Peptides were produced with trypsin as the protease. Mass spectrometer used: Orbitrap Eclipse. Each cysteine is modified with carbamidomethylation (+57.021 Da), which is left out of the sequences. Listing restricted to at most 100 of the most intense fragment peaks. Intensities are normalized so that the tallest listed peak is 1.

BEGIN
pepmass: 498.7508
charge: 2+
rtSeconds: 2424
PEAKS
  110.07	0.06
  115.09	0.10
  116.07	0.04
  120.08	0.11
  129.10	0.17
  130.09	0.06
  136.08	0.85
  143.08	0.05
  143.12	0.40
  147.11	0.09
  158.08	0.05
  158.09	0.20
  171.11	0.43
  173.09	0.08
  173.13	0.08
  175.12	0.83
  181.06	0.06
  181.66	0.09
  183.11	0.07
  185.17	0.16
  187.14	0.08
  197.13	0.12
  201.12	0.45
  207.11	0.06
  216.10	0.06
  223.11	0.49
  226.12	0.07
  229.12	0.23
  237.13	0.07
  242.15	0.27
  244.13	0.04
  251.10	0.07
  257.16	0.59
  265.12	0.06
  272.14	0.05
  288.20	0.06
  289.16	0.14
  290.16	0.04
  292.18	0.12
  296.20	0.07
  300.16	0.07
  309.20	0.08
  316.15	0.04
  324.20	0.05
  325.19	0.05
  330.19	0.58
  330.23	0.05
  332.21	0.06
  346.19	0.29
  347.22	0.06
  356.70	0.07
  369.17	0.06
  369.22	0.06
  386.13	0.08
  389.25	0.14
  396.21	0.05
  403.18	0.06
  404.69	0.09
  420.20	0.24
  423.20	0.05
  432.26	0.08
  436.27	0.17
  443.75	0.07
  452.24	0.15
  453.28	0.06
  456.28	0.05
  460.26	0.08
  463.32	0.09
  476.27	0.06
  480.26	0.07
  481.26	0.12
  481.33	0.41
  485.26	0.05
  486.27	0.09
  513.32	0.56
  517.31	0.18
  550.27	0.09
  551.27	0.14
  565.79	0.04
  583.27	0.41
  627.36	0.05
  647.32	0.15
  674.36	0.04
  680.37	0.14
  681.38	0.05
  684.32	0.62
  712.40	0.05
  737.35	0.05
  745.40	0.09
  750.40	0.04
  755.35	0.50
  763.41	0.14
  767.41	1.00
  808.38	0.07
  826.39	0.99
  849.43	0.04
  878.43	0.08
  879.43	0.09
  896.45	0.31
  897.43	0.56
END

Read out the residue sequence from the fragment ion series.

Converting the precursor at m/z 498.7508 (2+) to neutral mass gives 995.487 Da.

y ions read from the C-terminal end; the starting point is water plus a proton (19.018):
y1 175.12: +156.10 = R
y(n) 289.16: +114.04 = maybe N, or G + G
y(n) 420.20: +131.04 = M
y(n) 583.27: +163.07 = Y
y(n) 684.32: +101.05 = T
y(n) 755.35: +71.03 = A
y(n) 826.39: +71.04 = A
y(n) 897.43: +71.04 = A
Last y ion to MH+: 99.06 = V

With a proton (1.007) as the starting point, the b ladder from the N-terminus reads:
b2 171.11: +170.10 = a gap that could be A + V, or G + L/I
b3 242.15: +71.04 = A

What the steps support is VAAATYM[114.04]R; they leave the rest open.

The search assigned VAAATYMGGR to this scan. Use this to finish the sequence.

The gap of 114.04 is GG, calculated 114.043.
Whole peptide: calculated 995.486 Da, measured 995.487.

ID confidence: near certain, 99%
Peaks accounted for: [(136.08, "immonium Y"), (143.12, "a_2"), (158.09, "y_1-NH3"), (171.11, "b_2"), (175.12, "y_1"), (226.12, "int(AAT-H2O)"), (242.15, "b_3"), (244.13, "int(AAT)"), (272.14, "y_3-NH3"), (289.16, "y_3"), (369.17, "y_7-H2O++"), (403.18, "y_4-NH3"), (404.69, "y_8-H2O++"), (420.20, "y_4"), (583.27, "y_5"), (684.32, "y_6"), (737.35, "y_7-H2O"), (755.35, "y_7"), (808.38, "y_8-H2O"), (826.39, "y_8"), (897.43, "y_9")]